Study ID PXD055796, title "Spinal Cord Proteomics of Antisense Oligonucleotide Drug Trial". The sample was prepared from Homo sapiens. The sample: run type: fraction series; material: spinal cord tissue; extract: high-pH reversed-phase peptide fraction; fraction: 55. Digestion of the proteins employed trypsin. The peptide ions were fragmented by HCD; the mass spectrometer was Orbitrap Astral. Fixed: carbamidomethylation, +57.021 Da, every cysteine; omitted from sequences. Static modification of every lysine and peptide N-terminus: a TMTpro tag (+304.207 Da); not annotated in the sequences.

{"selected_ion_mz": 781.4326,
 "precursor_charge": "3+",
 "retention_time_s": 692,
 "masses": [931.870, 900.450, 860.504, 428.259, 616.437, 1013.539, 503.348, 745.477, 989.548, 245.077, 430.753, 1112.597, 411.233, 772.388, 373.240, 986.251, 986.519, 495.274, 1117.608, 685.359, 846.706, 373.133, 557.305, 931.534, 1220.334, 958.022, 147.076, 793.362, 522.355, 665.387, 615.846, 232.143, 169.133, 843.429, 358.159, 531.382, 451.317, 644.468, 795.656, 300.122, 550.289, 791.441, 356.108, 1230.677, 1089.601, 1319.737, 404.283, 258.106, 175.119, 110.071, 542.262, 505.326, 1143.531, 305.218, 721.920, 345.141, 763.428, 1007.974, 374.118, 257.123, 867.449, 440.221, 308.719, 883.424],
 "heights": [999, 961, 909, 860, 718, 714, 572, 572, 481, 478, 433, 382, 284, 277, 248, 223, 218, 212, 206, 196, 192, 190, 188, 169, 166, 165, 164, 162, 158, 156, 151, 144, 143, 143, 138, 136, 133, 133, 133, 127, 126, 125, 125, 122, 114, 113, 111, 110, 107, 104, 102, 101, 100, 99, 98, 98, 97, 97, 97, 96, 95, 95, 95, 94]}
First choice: VVIEDEQLVLGASQEPVGR
Probability: 99%
Chemical formula: C96[13C]7H173N25[15N]2O34
Theoretical neutral mass: 2341.2814 Da
Matched intensity: 60%
Cleavages seen: 17 of 18
Species: Homo sapiens
Precursor neutral mass: 2341.276 Da
Residues whose order the peaks leave open: P16-V17
Peaks accounted for:
175.119  y1
232.143  y2
245.077  internal ED
258.106  internal EQ
345.141  internal SQE
356.108  internal EDE-18
358.159  internal IED
373.133  internal DEQ
374.118  internal EDE
404.283  b1
411.233  y4-17
428.259  y4
503.348  b2
557.305  y5
616.437  b3
685.359  y6
745.477  b4
772.388  y7
843.429  y8
860.504  b5
883.424  y9-17
900.450  y9
989.548  b6
1013.539  y10
1112.597  y11
1117.608  b7
1230.677  b8